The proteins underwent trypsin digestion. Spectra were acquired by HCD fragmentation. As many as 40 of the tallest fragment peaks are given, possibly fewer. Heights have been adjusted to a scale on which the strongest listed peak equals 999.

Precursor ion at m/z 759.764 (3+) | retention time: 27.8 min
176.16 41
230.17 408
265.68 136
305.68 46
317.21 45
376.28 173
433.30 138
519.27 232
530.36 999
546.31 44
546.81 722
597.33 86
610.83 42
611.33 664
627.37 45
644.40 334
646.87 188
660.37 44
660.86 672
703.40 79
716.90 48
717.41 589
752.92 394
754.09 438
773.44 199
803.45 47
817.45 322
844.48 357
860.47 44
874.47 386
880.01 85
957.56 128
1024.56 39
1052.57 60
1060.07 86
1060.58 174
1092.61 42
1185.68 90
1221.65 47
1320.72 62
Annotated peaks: y1 at 376.28; y2 at 433.30; y3 at 530.36; y3(2+) at 265.68; y4 at 644.40; y5 at 773.44; y6 at 844.48; y7 at 957.56; y9 at 1185.68; y12(2+) at 880.01; b1 at 317.21; b3 at 519.27; b6 at 1092.61; b6(2+) at 546.81; b7 at 1221.65; b7(2+) at 611.33; b8 at 1320.72; b8(2+) at 660.86; b9(2+) at 717.41; b10(2+) at 752.92; b11(2+) at 817.45; b12(2+) at 874.47; y4-NH3 at 627.37; precursor-NH3(3+) at 754.09; cleaved tag at 230.17
Best hit: (tmt)-SSDK(tmt)TDEVIAENPGK(tmt) (confidence 0.99)
Modified residues: a TMT 6/10/11-plex tag on the N-terminus, a TMT 6/10/11-plex tag on K4 and a TMT 6/10/11-plex tag on K15; Molecular formula: C89[13C]12H168N21[15N]3O34; Calculated monoisotopic mass: 2276.2468 Da; Cleavages seen: 11 of 14; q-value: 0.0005; Neutral mass: 2276.270 Da; Order taken from the database: S2-D3, K4-D6